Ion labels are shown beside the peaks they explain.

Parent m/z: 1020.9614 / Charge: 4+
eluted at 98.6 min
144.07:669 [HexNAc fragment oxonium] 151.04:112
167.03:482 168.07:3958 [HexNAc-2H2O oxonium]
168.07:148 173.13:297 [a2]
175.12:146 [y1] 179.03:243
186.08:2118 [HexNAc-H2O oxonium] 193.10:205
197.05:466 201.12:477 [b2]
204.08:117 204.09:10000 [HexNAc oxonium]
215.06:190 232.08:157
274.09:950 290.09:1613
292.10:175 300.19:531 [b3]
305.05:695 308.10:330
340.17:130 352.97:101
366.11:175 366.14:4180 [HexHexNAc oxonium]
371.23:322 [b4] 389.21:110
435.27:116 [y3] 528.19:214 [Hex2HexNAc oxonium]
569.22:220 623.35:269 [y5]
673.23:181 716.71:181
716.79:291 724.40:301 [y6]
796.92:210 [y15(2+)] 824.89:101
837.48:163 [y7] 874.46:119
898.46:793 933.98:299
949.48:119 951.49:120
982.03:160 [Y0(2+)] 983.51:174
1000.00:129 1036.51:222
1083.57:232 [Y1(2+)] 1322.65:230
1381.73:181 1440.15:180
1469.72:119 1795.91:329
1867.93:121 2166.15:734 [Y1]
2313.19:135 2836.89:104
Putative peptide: TVVAPSTEGGLNLTSTFLR with an N-glycan of about 2118 Da, composition not settled 90%
Precursor neutral mass: 4079.816 Da

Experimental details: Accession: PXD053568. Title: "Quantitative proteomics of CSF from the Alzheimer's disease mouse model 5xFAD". The sample is from Mus musculus. 5 µL CSF digested with LysC/trypsin in ammonium bicarbonate with deoxycholate, reduced and alkylated, STAGE-tip C18 desalting; EASY-nLC 1000, 120 min gradient, Q Exactive HF, DDA and DIA; label-free quantification. Sample details: material: cerebrospinal fluid. The protein sample was treated with trypsin for digestion. Instrument: Q Exactive HF; fragmentation: HCD.